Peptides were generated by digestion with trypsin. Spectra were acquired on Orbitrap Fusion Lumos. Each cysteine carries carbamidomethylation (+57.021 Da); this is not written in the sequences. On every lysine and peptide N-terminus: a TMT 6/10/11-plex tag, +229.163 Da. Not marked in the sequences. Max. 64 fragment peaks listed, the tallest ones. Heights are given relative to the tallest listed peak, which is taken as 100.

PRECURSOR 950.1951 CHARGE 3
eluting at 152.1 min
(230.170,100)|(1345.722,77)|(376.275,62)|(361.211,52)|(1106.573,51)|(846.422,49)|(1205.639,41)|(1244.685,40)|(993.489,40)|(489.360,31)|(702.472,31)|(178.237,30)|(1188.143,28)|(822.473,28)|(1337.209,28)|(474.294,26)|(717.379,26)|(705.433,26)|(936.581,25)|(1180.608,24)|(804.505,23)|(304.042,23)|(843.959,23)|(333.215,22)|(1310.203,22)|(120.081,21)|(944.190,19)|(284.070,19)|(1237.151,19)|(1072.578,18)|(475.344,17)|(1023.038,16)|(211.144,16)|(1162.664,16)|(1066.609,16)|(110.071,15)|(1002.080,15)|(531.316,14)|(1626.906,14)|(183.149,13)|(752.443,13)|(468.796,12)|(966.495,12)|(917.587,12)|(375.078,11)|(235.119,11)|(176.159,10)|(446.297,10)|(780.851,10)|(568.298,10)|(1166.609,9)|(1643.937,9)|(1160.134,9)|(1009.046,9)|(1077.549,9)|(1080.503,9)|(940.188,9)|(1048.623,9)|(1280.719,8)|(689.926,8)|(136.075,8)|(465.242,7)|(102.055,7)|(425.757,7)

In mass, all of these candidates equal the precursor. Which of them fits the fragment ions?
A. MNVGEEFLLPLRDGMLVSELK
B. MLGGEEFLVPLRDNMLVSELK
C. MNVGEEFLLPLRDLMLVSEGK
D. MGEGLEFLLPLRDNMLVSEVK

Best fit: B
Count the b and y ions that match: 13 for A, 27 for B, 4 for C and 11 for D.

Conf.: very strong, 99%
Interpreted peaks: imm(E) (102.06); imm(F) (120.08); internal-PL-CO (183.15); internal-PL (211.14); intact tag (230.17); a1+ (333.22); b1+ (361.21); y1+ (376.28); a2+ (446.30); b2+ (474.29); y2+ (489.36); b3+ (531.32); y4+ (705.43); b5+ (717.38); y5+ (804.51); y12++ (822.47); b13++ (843.96); b6+ (846.42); y6+ (917.59); parent-H2O+++ (944.19); b15++ (966.50); b7+ (993.49); y15++ (1002.08); b16++ (1023.04); y7+ (1048.62); y16++ (1066.61); b17++ (1072.58); b8+ (1106.57); y8+ (1162.66); b19++ (1180.61); y19++ (1188.14); b9+ (1205.64); b20++ (1237.15); y20++ (1244.69); y12-NH3+ (1626.91); y12+ (1643.94)